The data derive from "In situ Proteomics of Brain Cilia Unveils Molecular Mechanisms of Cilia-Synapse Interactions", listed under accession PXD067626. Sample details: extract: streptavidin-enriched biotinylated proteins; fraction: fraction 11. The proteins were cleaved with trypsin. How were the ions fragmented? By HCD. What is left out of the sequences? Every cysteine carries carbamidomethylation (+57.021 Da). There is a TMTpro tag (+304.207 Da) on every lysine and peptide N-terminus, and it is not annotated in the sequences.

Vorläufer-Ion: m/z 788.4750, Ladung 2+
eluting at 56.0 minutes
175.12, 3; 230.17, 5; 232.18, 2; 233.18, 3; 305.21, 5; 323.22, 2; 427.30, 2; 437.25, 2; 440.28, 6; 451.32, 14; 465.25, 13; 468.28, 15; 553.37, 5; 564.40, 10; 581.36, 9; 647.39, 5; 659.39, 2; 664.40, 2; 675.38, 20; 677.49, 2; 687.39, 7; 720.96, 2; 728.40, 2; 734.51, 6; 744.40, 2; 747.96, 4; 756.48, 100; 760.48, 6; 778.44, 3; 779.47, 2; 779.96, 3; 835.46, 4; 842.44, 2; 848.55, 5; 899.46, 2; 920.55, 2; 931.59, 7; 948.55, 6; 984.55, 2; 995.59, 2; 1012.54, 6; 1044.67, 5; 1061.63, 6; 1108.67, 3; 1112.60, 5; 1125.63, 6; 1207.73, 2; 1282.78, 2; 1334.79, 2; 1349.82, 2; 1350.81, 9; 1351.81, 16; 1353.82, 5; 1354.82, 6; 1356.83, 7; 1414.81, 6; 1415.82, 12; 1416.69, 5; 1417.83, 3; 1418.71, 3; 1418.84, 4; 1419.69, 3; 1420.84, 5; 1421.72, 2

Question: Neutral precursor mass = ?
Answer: Evaluating 2 × (m/z − 1.00728) gives 1574.935 Da.

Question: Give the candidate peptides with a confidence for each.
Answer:
1. YIM[+15.9949]NGIIK, very strong

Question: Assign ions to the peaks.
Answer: precursor-CH4SO++ 756.48; b1 468.28; y1 451.32; y2 564.40; b2 581.36; y6-CH4SO 931.59; b6 1012.54; b7-CH4SO 1061.63; b6-CH4SO 948.55; y4 734.51; a1 440.28; b7 1125.63; y7-CH4SO 1044.67; a2 553.37; y5 848.55; intact tag 305.21; b5-CH4SO 835.46; precursor-NH3++ 779.96; y7 1108.67; b4-CH4SO 778.44; b5 899.46; b3-CH4SO 664.40; y6 995.59; b4 842.44; precursor-H2O++ 779.47; b3 728.40; y3 677.49; a6 984.55

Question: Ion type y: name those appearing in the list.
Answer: y1, y2, y3, y4, y5, y6 and y7.

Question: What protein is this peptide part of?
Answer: Vesicle-fusing ATPase (Nsf, P46460), residues 502 to 509.